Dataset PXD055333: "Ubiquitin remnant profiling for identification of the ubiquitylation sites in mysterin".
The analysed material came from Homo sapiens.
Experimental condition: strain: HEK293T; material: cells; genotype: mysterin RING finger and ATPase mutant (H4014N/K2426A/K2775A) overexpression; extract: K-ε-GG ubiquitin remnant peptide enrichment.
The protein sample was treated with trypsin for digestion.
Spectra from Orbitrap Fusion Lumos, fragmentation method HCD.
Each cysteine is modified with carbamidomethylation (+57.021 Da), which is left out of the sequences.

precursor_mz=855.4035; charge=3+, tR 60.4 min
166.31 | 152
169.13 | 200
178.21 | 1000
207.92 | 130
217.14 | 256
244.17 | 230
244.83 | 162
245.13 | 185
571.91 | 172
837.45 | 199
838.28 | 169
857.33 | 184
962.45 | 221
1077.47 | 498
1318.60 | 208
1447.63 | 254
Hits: {"LMTQMAQAK(gg)EQLDTSNESAEPK": 0.90}
Precursor mass error: -0.3 ppm; Share of listed intensity explained: 44%; Cleavages seen: 6 of 21; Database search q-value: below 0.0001; From protein: Tripartite motif-containing protein 44 (TRIM44, Q96DX7); Location: 306-327; Residues whose order the peaks leave open: L1-M2, T3-K9, Q11-L12, T14-E20, P21-K22
Interpreted peaks: y2 (244.17), y9 (962.45), y10 (1077.47), y12 (1318.60), y13 (1447.63), b2 (245.13), a2 (217.14)